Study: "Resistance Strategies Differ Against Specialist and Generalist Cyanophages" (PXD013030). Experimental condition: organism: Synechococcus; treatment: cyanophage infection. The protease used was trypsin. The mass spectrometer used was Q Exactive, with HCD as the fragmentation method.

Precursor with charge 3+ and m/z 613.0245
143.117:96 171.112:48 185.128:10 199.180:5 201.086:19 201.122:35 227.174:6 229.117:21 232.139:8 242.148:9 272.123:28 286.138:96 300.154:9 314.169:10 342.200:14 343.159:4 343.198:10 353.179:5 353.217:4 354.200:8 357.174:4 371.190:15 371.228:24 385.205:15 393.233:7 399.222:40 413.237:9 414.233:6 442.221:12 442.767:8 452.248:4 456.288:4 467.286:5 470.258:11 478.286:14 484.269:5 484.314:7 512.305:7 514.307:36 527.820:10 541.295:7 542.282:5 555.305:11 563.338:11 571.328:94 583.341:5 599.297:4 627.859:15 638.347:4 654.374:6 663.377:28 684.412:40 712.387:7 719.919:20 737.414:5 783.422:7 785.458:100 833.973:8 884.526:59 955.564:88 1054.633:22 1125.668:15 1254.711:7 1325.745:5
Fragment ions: 232.139 y2 | 514.307 y4 | 571.328 y5 | 684.412 y6 | 785.458 y7 | 393.233 y7++ | 884.526 y8 | 442.767 y8++ | 955.564 y9 | 478.286 y9++ | 1054.633 y10 | 527.820 y10++ | 1125.668 y11 | 563.338 y11++ | 1254.711 y12 | 627.859 y12++ | 1325.745 y13 | 663.377 y13++ | 719.919 y14++ | 833.973 y16++ | 171.112 b2 | 286.138 b3 | 399.222 b4 | 512.305 b5 | 583.341 b6 | 712.387 b7 | 783.422 b8 | 654.374 y13-H2O++ | 143.117 a2 | 371.228 a4 | 484.314 a5 | 185.128 int(LA) | 199.180 int(IL-CO) | 201.086 int(AE) | 201.122 int(VT) | 227.174 int(IL) | 229.117 int(ID) | 242.148 int(AVA) | 272.123 int(AEA) | 300.154 int(EAV) | 314.169 int(LAE) | 342.200 int(IDI) | 371.190 int(AEAV) | 385.205 int(LAEA) | 413.237 int(DILA)
Likeliest peptide: GIDILAEAVAVTLGPK[Carbamidomethyl]GR [0.70] / other [0.30]
Neutral mass: 1836.052 Da